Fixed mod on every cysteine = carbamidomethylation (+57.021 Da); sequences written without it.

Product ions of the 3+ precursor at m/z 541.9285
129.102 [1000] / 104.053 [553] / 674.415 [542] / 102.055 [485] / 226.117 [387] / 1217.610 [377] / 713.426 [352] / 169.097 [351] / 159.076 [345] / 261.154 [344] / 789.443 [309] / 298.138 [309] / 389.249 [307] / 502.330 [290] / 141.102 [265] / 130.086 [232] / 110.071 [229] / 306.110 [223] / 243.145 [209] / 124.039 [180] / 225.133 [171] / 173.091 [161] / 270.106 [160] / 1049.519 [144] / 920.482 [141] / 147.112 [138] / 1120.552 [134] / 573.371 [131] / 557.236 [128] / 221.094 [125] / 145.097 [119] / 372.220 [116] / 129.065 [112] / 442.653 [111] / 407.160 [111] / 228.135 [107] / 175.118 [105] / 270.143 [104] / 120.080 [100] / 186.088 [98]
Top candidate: TGM(+15.99)TPAEMDTALNKK, 0.99
Modified residues: oxidation on M3 | Chemical formula: C66H114N18O25S2 | Error: -0.4 ppm | Share of listed intensity explained: 75% | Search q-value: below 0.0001 | Observed mass: 1622.764 Da | Order not fixed by the main ion series: T1-G2, N13-K14
Labelled peaks:
129.102 [1000] = y1-H2O+ / 104.053 [553] = immonium M / 674.415 [542] = y6+ / 102.055 [485] = immonium E / 226.117 [387] = ? / 1217.610 [377] = y11+ / 713.426 [352] = ? / 169.097 [351] = int. PA / 159.076 [345] = b2+ / 261.154 [344] = ? / 789.443 [309] = y7+ / 298.138 [309] = int. PAE / 389.249 [307] = y3+ / 502.330 [290] = y4+ / 141.102 [265] = int. PA-CO / 130.086 [232] = y1-NH3+ / 110.071 [229] = ? / 306.110 [223] = b3+ / 243.145 [209] = int. NK / 124.039 [180] = ? / 225.133 [171] = ? / 173.091 [161] = int. TA / 270.106 [160] = ? / 1049.519 [144] = y9+ / 920.482 [141] = y8+ / 147.112 [138] = y1+ / 1120.552 [134] = y10+ / 573.371 [131] = y5+ / 557.236 [128] = b6-H2O+ / 221.094 [125] = ? / 145.097 [119] = int. TA-CO / 372.220 [116] = y3-NH3+ / 129.065 [112] = ? / 442.653 [111] = ? / 407.160 [111] = b4+ / 228.135 [107] = int. LN / 175.118 [105] = ? / 270.143 [104] = int. TPA / 120.080 [100] = ? / 186.088 [98] = ?

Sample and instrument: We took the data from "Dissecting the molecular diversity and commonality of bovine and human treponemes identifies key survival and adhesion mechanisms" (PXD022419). Conditions of this sample: material: cell pellet. Protease: trypsin. The instrument in this experiment was Q Exactive.